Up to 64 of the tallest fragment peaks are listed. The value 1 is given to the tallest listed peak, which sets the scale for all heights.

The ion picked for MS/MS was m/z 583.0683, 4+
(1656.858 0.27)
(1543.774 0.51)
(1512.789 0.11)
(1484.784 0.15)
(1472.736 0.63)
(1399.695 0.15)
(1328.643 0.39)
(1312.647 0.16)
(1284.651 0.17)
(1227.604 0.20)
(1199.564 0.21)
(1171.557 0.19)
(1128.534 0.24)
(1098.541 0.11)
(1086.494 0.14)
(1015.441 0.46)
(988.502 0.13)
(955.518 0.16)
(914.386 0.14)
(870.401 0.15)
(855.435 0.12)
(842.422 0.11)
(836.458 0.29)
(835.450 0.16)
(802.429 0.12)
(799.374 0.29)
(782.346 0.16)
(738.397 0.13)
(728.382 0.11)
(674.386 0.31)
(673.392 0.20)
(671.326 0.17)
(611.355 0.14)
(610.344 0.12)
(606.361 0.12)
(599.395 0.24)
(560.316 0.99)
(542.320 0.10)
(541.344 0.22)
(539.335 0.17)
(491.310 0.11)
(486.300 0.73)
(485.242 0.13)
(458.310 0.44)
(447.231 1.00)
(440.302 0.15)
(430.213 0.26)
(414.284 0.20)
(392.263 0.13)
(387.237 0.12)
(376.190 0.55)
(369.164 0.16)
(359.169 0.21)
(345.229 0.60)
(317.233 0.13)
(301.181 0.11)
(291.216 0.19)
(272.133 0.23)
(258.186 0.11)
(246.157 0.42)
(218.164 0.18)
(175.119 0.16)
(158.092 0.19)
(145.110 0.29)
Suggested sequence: [iTRAQ4plex]-TVITDQGEVRNDALIIASGGR
Match probability: 99%
Modified residues: an iTRAQ 4-plex tag on the N-terminus; Monoisotopic mass: 2328.2519 Da; Precursor mass error: -3.4 ppm; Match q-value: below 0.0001; Species: Acidithiobacillus ferrooxidans; Order not shown by the fragments: T4-D5, G7-E8, V9-D12, S18-G20
Peaks accounted for:
y5: 447.231
y6: 560.316
b12: 1472.736
b2: 345.229
y4: 376.190
b13: 1543.774
b3: 458.310
b1: 246.157
b5: 674.386
intact tag: 145.110
b14: 1656.858
y5-NH3: 430.213
y3-NH3: 272.133
b4-H2O: 541.344
y4-NH3: 359.169
y7: 673.392
y1-NH3: 158.092
a1: 218.164
y10-NH3: 955.518
y1: 175.119
b3-H2O: 440.302
int VRND: 485.242
b8: 988.502
a2: 317.233
b6: 802.429
b7-NH3: 842.422

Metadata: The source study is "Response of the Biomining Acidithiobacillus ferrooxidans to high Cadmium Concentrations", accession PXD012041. Sampled organism(s): Acidithiobacillus ferrooxidans ATCC 53993. Conditions of this sample: strain: ATCC 53993; material: cells; itraq mix: control (114), adapted to 100 mM CdSO4 (115), 60 min shock in 75 mM CdSO4 (116). Digestion: trypsin. Instrument = TripleTOF 5600.